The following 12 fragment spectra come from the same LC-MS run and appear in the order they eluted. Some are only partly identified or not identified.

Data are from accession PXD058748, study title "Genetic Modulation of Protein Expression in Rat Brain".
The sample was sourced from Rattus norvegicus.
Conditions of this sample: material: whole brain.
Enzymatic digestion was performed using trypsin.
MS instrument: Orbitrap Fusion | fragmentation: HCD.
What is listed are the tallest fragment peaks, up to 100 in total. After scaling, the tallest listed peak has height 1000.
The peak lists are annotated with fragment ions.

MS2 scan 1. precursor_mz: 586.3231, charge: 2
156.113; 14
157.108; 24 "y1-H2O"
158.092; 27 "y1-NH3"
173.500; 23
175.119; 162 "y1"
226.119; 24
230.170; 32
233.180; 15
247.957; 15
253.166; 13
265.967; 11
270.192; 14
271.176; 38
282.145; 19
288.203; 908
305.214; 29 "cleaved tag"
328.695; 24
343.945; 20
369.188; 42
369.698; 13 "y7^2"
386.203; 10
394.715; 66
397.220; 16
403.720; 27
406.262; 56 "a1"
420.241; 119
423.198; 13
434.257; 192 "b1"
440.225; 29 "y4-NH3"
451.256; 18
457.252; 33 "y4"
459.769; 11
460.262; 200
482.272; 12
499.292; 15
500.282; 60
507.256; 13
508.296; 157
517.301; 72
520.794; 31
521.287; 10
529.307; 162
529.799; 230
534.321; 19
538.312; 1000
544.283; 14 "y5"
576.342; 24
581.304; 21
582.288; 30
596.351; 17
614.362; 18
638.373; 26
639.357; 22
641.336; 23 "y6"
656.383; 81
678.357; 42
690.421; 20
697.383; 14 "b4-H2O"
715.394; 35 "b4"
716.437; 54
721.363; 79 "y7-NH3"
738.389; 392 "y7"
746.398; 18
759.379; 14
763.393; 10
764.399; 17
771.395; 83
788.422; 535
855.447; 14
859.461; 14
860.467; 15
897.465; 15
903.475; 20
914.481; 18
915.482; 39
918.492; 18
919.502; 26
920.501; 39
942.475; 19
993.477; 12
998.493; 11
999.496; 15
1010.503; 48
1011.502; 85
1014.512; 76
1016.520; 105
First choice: [TMTpro]-EPPSPQGR (confidence 80%) / another sequence or form (confidence 20%)

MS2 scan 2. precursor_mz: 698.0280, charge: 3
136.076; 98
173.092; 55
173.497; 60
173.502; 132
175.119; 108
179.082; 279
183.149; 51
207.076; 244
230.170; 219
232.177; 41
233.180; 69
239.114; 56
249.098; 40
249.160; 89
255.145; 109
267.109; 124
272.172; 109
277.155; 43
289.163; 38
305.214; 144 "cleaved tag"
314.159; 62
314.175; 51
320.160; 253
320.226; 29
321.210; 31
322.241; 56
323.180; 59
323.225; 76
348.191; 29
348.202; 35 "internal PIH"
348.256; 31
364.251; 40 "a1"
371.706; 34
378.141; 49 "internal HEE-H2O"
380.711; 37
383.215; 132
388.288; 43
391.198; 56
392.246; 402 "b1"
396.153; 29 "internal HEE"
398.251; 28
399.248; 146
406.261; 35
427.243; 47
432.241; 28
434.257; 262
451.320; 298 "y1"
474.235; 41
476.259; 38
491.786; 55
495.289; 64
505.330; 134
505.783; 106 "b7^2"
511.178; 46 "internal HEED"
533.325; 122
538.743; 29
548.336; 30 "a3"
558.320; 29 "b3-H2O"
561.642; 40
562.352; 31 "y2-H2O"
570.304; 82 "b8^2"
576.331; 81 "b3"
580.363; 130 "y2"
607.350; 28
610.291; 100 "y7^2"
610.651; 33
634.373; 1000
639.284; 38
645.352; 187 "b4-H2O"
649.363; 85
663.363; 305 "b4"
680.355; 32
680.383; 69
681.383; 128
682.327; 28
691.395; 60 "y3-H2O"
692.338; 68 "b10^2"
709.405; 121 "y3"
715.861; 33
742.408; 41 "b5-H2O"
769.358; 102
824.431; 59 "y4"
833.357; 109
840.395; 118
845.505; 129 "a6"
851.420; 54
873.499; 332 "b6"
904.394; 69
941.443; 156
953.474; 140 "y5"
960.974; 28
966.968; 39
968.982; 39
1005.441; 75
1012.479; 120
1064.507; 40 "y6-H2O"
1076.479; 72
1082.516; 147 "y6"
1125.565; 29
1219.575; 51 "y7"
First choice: [TMTpro]-SPSSPIHEEDEEK[TMTpro] (confidence 99%)
Modifications: a TMTpro tag on the N-terminus and a TMTpro tag on K13
Explained intensity: 34%
Taxon: Rattus norvegicus

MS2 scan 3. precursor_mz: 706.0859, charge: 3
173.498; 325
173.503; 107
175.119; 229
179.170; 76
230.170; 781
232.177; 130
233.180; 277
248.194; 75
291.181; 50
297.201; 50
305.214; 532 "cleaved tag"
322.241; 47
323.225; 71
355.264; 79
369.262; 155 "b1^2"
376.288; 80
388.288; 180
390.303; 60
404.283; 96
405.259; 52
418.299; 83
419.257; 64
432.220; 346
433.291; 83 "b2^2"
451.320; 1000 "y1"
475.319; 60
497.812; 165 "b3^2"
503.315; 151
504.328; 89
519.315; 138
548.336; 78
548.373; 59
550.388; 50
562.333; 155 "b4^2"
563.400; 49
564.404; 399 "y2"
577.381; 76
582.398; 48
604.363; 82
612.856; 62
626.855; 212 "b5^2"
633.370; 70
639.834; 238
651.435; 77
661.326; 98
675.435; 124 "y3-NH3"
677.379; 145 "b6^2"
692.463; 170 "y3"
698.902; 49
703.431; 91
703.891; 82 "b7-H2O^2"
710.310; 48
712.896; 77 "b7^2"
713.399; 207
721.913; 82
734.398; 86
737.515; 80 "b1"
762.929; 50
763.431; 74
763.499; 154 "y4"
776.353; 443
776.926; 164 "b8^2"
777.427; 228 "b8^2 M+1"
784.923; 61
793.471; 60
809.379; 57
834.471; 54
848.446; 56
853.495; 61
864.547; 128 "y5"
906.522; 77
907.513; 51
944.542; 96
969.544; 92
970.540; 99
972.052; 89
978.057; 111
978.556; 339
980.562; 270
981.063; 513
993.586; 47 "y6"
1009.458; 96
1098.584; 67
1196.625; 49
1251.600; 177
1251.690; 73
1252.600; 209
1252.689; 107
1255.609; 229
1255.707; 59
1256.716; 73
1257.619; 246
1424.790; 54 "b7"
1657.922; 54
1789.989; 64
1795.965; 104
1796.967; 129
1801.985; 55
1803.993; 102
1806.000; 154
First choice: [TMTpro]-K[TMTpro]QEEETAQLK[TMTpro] (confidence 99%)
Modifications: a TMTpro tag on the N-terminus, a TMTpro tag on K1 and a TMTpro tag on K10
Explained intensity: 29%
Taxon: Rattus norvegicus

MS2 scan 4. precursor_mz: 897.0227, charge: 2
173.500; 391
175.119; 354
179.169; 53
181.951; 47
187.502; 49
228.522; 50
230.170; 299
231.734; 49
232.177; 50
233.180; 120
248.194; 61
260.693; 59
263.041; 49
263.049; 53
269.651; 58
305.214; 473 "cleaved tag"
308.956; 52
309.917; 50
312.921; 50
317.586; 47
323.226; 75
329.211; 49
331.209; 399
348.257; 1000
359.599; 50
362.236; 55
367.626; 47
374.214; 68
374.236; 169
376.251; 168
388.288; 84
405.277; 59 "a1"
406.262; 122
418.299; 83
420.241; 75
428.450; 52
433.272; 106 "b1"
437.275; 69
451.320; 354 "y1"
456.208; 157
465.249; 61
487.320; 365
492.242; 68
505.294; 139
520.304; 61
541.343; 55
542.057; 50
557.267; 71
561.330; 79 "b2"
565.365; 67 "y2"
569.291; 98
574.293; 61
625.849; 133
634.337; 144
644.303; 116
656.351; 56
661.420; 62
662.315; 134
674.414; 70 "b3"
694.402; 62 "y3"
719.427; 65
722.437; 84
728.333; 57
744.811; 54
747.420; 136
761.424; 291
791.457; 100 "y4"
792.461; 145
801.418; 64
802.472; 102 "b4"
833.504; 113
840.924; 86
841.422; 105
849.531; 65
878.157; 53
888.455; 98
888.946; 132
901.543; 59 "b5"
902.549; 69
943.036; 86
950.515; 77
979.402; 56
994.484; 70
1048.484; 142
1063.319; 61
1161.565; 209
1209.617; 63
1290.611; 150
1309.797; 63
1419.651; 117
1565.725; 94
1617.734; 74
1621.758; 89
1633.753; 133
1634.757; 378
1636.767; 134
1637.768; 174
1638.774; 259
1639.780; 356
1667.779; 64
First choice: [TMTpro]-QQLQVTPENK[TMTpro] (confidence 90%)
Modifications: a TMTpro tag on the N-terminus and a TMTpro tag on K10
Explained intensity: 12%
Probable co-eluting peptide: [TMTpro]-AEELC[Carbamidomethyl]SQVNEGVR/2 at m/z 897.95, with y1 175.119, y3 331.209, b2 505.294, y5 574.293, b3 634.337, b4 747.420, y7 801.418, y8 888.455, b6 994.484, y9 1048.484, y10 1161.565, y11 1290.611, y12 1419.651

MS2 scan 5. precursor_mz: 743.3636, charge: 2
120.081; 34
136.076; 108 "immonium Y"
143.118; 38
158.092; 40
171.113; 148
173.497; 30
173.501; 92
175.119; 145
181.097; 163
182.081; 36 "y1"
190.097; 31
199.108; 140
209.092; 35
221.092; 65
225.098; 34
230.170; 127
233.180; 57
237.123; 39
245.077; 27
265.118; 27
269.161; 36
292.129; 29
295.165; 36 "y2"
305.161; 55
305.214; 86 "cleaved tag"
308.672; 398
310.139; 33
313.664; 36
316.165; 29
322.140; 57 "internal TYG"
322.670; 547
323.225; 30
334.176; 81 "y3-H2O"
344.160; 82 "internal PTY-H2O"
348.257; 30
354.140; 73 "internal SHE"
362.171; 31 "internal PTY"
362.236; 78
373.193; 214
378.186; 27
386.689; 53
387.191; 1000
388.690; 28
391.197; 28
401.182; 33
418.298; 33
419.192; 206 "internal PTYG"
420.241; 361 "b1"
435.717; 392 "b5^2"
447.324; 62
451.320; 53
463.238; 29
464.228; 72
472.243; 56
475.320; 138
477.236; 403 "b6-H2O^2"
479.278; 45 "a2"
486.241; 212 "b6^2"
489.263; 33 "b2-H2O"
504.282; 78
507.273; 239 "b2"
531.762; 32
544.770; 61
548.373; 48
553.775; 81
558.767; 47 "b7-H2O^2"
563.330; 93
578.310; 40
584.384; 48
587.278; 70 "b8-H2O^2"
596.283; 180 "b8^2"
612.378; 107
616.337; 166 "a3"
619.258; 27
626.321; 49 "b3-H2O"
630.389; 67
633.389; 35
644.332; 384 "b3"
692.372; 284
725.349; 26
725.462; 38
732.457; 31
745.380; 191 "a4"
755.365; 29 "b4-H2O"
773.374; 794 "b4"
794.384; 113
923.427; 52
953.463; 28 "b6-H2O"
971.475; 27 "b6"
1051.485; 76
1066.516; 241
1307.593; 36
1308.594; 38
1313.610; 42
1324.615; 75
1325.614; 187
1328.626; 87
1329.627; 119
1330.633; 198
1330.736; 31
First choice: [TMTpro]-DSHEPTYGIY (confidence 90%)
Modifications: a TMTpro tag on the N-terminus
Explained intensity: 40%
Taxon: Rattus norvegicus

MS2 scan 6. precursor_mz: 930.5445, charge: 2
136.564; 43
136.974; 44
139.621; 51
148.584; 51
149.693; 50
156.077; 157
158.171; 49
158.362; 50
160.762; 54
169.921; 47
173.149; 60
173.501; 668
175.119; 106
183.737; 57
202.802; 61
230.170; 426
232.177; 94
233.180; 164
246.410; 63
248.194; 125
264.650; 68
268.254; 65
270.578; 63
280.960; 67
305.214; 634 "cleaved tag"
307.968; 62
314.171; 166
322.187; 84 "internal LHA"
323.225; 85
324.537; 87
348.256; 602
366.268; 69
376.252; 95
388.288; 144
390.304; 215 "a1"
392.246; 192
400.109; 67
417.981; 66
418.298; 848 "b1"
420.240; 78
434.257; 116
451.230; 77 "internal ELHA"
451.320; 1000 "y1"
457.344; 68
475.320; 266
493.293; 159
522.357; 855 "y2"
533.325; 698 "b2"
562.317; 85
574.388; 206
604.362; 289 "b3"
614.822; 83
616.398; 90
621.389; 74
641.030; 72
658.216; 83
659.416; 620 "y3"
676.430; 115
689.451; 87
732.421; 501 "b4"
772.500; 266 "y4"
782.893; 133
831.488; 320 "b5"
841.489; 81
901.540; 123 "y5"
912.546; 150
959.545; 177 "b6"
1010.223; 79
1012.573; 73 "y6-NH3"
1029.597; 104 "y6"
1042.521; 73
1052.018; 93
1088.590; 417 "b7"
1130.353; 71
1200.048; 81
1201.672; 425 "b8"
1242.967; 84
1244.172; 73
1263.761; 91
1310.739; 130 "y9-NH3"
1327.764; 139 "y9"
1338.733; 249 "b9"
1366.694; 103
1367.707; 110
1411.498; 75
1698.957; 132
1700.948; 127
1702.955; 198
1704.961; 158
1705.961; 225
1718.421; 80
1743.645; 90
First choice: [TMTpro]-LDAQVQELHAK[TMTpro] (confidence 99%)
Modifications: a TMTpro tag on the N-terminus and a TMTpro tag on K11
Explained intensity: 50%
Taxon: Rattus norvegicus

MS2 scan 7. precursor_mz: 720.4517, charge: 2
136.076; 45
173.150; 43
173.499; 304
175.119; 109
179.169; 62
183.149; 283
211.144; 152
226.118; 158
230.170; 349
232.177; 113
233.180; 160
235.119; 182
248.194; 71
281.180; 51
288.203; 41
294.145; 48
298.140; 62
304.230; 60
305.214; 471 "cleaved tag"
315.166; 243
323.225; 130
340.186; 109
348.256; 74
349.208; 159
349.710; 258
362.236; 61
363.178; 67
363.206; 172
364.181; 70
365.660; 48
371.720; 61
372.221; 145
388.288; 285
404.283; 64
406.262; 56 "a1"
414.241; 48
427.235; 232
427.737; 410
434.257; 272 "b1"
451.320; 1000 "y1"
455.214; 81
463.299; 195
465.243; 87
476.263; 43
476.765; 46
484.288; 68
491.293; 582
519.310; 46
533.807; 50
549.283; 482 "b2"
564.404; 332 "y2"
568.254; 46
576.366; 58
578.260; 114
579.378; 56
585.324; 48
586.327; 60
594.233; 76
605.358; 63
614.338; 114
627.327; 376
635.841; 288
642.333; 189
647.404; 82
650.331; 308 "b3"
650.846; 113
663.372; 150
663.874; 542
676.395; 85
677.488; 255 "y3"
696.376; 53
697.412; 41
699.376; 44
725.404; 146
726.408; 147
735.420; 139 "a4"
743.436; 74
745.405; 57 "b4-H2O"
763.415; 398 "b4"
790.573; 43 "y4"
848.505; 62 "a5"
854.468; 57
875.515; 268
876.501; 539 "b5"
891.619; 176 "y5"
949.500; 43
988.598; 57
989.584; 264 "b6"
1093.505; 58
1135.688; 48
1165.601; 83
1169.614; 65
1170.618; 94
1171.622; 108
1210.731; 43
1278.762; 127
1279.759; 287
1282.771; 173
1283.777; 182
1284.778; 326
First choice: [TMTpro]-EDTLLLK[TMTpro] (confidence 80%) / another sequence or form (confidence 20%)

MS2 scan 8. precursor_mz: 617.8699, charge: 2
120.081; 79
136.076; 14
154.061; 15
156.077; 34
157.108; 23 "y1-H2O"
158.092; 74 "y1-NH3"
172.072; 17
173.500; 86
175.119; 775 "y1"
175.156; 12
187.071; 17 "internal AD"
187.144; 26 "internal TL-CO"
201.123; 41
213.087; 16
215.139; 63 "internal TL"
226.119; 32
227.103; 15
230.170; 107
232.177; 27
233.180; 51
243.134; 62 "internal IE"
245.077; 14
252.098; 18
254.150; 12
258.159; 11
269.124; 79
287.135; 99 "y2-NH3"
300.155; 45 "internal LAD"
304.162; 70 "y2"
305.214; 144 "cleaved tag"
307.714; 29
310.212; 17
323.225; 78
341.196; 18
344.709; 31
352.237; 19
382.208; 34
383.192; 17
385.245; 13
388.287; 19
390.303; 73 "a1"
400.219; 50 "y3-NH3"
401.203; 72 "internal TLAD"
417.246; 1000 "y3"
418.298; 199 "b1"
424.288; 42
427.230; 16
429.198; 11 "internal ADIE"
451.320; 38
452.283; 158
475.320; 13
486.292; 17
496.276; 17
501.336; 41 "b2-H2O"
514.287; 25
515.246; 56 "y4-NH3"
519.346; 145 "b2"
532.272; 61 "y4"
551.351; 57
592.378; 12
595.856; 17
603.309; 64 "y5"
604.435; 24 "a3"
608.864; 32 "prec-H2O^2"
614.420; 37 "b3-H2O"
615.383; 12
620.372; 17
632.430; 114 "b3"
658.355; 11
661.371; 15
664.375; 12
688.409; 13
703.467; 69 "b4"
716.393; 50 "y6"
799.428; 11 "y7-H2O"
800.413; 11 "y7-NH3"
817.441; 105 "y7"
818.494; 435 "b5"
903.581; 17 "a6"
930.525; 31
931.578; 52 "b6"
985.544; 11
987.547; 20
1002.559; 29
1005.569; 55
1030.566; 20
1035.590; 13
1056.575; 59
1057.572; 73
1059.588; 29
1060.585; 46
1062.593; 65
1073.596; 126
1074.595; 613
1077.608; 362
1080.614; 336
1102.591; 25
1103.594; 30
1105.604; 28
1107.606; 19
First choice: [TMTpro]-LTLADIER (confidence 99%)
Modifications: a TMTpro tag on the N-terminus
Explained intensity: 55%
Taxon: Rattus norvegicus

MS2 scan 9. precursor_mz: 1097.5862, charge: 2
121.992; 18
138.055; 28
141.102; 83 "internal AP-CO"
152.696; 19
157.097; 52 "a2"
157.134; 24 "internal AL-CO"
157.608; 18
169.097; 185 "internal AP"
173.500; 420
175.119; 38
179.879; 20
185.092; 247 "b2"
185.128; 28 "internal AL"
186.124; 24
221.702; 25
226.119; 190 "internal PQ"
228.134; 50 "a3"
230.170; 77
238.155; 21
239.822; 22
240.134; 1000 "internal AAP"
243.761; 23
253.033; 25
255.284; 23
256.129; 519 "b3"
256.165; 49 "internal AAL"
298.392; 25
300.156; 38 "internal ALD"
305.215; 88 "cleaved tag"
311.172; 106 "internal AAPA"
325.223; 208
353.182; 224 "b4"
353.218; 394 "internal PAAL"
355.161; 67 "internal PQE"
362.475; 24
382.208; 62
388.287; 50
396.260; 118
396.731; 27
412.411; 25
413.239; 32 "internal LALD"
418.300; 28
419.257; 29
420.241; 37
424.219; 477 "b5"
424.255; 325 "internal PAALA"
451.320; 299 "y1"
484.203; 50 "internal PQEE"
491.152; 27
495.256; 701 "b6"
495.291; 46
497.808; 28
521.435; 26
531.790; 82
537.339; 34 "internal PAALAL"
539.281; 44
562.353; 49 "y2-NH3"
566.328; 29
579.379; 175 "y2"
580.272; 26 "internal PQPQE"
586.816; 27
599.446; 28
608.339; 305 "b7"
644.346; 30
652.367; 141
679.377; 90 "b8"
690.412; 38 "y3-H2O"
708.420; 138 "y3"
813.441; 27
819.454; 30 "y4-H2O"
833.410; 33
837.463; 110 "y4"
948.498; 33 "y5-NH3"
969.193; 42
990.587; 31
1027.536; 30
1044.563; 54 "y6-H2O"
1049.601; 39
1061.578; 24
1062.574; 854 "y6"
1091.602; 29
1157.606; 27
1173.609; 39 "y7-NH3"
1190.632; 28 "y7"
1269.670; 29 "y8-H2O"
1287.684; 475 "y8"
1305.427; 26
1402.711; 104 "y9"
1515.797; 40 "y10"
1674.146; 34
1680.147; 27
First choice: [Acetyl]-AAAPAALALDPQPQEEQK[TMTpro] (confidence 99%)
Modifications: acetylation on the N-terminus and a TMTpro tag on K18
Explained intensity: 77%
Taxon: Rattus norvegicus

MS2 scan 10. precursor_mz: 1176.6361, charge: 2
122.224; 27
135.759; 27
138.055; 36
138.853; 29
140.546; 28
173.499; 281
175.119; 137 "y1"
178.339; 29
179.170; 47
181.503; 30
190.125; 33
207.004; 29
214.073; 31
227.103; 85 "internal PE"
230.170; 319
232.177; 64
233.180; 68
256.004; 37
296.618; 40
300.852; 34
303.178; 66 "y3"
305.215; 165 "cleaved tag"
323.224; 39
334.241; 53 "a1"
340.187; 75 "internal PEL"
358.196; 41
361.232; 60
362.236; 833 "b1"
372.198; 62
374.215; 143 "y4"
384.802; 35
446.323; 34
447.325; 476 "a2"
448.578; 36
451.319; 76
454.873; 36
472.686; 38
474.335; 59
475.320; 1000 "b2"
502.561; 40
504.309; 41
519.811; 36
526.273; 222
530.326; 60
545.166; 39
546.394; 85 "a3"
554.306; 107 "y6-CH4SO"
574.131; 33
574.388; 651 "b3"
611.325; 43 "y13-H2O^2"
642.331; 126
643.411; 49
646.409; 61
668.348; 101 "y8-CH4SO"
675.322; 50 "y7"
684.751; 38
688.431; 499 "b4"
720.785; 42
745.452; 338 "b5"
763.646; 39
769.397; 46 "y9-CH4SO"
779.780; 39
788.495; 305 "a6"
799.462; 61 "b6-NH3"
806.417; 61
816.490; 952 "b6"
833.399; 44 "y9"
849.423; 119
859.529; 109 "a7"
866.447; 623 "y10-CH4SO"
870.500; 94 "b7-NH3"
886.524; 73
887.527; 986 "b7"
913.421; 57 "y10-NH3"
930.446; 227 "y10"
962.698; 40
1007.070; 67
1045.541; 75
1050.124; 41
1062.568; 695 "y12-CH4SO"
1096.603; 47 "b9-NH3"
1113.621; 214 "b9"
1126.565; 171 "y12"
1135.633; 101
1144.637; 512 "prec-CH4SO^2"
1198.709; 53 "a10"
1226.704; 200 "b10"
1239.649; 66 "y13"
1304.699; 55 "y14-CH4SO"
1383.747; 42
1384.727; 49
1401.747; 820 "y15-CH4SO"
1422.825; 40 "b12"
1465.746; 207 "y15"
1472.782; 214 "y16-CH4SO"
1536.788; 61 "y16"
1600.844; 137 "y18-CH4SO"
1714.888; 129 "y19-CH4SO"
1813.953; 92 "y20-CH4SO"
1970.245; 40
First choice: [TMTpro]-GIVNGAAPELPVPTGGPM[Oxidation]AGAR (confidence 99%)
Modifications: a TMTpro tag on the N-terminus and oxidation on M18
Explained intensity: 79%
Taxon: Rattus norvegicus

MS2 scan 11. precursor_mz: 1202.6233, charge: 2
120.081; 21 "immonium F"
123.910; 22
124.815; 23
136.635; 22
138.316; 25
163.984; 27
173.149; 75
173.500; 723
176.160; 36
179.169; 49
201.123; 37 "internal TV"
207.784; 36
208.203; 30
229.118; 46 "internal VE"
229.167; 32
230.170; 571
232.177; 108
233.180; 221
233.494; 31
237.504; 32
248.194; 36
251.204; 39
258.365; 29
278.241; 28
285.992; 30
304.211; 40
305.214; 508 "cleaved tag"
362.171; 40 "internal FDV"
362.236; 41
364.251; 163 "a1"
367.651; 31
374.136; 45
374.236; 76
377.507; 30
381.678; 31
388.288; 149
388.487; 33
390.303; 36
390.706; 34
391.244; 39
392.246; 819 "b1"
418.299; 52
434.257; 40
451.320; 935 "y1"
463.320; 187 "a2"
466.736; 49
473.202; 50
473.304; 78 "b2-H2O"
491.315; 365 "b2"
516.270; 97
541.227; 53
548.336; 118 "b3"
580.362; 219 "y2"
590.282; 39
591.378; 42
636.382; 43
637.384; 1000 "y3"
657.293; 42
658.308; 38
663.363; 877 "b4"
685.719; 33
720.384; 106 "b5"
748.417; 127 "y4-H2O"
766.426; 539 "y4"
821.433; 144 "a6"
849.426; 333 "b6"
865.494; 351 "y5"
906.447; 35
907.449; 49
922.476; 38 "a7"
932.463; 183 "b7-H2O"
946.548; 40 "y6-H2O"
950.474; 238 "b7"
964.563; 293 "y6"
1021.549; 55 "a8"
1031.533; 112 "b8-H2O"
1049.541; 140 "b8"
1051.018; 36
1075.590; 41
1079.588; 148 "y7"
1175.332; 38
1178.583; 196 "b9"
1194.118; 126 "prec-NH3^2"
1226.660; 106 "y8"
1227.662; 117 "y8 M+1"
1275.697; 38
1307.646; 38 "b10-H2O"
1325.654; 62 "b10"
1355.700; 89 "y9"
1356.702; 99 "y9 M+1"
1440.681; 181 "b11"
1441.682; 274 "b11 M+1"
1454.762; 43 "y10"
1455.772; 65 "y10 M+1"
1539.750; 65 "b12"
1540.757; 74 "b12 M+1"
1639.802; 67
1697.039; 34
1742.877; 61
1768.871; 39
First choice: [TMTpro]-SVGDGETVEFDVVEGEK[TMTpro] (confidence 99%)
Modifications: a TMTpro tag on the N-terminus and a TMTpro tag on K17
Explained intensity: 72%

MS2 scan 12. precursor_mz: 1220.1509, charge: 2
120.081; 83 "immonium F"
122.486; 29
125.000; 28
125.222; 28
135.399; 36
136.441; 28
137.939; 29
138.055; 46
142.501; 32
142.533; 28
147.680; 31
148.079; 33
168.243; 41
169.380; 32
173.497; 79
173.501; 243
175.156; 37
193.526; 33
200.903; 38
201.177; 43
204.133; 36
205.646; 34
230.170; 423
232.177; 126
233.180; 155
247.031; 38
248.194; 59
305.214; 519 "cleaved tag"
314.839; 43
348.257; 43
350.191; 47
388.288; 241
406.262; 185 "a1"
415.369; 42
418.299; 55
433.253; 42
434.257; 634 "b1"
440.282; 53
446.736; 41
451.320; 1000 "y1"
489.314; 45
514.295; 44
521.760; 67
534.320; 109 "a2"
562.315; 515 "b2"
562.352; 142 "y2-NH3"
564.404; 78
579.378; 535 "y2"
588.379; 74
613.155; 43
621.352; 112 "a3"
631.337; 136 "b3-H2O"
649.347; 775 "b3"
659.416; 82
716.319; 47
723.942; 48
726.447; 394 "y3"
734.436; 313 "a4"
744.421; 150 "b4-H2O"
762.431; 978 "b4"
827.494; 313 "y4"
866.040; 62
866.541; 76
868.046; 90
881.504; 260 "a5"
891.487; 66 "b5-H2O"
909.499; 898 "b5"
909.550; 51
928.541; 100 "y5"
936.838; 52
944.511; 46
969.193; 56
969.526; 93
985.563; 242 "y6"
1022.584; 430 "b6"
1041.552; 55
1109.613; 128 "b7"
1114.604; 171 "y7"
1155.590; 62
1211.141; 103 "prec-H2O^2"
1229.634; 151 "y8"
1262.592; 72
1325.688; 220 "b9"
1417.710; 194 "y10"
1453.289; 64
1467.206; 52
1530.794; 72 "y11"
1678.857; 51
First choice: [TMTpro]-EQSLFLSTDEGTTFQK[TMTpro] (confidence 99%)
Modifications: a TMTpro tag on the N-terminus and a TMTpro tag on K16
Explained intensity: 72%
Taxon: Rattus norvegicus